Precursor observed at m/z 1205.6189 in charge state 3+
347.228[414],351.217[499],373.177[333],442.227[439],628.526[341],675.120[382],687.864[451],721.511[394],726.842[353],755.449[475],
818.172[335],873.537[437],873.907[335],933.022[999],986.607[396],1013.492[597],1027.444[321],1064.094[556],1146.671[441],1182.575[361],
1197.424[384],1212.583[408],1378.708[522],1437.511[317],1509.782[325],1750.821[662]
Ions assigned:
347.228  y3+
873.537  y8+
986.607  y9+
755.449  y14++
933.022  y17++
1013.492  b9+
1750.821  b15+
What it could be:
1) IDNADELLESFLENFPEEPAQVQLQLLTATVK: about even, 60%

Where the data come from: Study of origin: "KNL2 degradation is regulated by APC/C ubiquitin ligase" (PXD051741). Species of origin: Arabidopsis thaliana. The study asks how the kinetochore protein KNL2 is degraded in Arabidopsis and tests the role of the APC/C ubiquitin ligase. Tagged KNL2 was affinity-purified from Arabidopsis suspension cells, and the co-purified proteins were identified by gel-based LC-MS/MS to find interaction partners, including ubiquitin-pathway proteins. The sample: extract: IgG bead affinity purification, in-gel tryptic digest. The digesting enzyme was trypsin. Acquired on maXis.